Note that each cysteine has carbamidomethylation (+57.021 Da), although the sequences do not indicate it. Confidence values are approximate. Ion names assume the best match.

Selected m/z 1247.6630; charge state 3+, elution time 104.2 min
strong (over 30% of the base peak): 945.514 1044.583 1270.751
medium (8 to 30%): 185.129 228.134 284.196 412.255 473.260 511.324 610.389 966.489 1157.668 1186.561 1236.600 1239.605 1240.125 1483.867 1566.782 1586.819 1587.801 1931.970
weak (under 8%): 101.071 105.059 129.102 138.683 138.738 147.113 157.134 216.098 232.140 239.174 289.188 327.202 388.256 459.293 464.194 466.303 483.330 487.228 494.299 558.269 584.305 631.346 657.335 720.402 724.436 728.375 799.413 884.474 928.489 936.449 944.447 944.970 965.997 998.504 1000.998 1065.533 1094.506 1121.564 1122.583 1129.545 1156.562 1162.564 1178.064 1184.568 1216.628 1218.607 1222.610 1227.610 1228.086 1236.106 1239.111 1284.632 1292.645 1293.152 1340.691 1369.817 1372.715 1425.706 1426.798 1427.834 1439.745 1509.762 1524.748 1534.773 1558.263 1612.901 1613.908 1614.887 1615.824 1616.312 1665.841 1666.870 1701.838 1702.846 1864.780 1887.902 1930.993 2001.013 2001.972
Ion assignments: y1 +K = 147.113, y3 +AA = 289.188, y4 +V = 388.256, y5 +A = 459.293, y7 +NF = 720.402, y9 +PQ = 945.514, y9++ = 473.260, y10 +V = 1044.583, y11 +I = 1157.668, y12 +L = 1270.751, y13 +V = 1369.817, y15 +GG = 1483.867, y16 +E = 1612.901, y30++ = 1615.824, b2 +AL = 185.129, b3 +V = 284.196, b4 +Q = 412.255, b5 +V = 511.324, b6 +V = 610.389, b7 +N = 724.436, b8 +C = 884.474, b9 +N = 998.504, b11 +GE = 1184.568, b12 +R = 1340.691, b13 +V = 1439.745, b14 +F = 1586.819, b15 +D = 1701.838, b17 +GE = 1887.902, b17++ = 944.447, b18++ +L = 1000.998, b20++ +QE = 1129.545, b22++ +GG = 1186.561, b23++ +V = 1236.106, b24++ +L = 1292.645, y1-H2O = 129.102, y9-NH3 = 928.489, b5-NH3 = 494.299, b22-NH3++ = 1178.064, a2 = 157.134, a5 = 483.330, VQ internal = 228.134, VQV internal = 327.202, PQNF internal = 487.228, PQNFA internal = 558.269, PQNFAV internal = 657.335, imm Q = 101.071, b23++ M+1 = 1236.600, b24++ M+1 = 1293.152, y16 M+1 = 1613.908, b15 M+1 = 1702.846
Candidates:
* ALVQVVNCNGERVFDGELQEGGVLIVPQNFAVAAK - high, 90%
Precursor error: +8.4 ppm
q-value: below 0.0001
Residues whose order the peaks leave open: A1-L2, G10-E11, G16-E17, P27-Q28, N29-F30

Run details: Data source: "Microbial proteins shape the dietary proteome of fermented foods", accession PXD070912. Sample conditions: material: tempeh; extract: SDS lysate, S-Trap tryptic peptides. Digestion was done with trypsin. Instrument and fragmentation method: Orbitrap Exploris 480, HCD.